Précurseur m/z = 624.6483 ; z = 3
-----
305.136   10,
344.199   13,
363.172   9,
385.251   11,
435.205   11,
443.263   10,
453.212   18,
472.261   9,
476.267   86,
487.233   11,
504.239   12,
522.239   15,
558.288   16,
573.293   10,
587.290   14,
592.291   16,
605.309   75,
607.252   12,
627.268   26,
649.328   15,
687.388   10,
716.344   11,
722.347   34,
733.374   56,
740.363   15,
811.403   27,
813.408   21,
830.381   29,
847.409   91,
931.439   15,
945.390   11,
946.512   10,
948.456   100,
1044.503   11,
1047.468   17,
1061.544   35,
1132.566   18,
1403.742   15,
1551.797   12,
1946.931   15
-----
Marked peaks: 476.267 y4+, 605.309 y5+, 733.374 y6+, 847.409 y7+, 948.456 y8+, 1061.544 y9+, 1132.566 y10+, 1403.742 y13+, 627.268 b6+, 740.363 b7+, 811.403 b8+, 587.290 y5-H2O+, 716.344 y6-NH3+, 830.381 y7-NH3+, 931.439 y8-NH3+, 1044.503 y9-NH3+, 558.288 y10-NH3++, 522.239 b5-H2O+, 722.347 b7-H2O+, 453.212 internal-SFFA
Peptide call: SSFFASIALTNQEGMLR, probability 99%
Theoretical neutral mass: 1870.9247 Da | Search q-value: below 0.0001 | Precursor neutral mass: 1870.923 Da

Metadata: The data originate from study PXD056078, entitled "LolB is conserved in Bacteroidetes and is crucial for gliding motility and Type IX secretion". In terms of species, the sample is from Flavobacterium johnsoniae. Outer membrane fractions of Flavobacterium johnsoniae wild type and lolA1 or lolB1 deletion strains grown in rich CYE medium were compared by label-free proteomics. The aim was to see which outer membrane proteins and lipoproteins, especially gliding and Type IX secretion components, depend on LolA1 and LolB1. The digesting enzyme was trypsin. Instrument | timsTOF Pro.